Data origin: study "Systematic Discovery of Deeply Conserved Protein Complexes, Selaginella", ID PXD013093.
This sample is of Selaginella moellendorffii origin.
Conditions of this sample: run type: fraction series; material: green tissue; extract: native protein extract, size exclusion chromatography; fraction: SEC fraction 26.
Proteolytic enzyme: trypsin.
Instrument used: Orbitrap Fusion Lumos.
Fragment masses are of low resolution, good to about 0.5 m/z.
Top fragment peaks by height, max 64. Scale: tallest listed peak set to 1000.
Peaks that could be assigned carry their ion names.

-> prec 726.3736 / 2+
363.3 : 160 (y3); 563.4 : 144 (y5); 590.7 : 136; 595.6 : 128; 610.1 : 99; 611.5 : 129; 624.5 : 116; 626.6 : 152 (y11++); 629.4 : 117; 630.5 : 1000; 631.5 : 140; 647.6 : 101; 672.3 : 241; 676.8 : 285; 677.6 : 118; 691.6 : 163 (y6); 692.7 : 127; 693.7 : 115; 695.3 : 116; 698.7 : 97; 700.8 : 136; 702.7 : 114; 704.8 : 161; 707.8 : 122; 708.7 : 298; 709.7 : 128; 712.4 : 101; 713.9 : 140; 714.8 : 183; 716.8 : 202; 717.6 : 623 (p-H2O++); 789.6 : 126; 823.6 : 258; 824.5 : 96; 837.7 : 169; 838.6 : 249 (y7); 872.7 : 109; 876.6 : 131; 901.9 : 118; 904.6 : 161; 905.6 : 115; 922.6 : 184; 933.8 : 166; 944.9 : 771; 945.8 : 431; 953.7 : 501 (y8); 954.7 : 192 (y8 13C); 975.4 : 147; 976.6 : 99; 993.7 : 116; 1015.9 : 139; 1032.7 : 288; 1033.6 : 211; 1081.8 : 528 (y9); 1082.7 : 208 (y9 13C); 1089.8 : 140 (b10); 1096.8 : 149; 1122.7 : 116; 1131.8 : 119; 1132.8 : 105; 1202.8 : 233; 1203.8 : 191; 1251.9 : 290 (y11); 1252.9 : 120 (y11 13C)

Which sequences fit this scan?
VTGLQDFQTVTDK
Match probability: 0.99
Next best: none close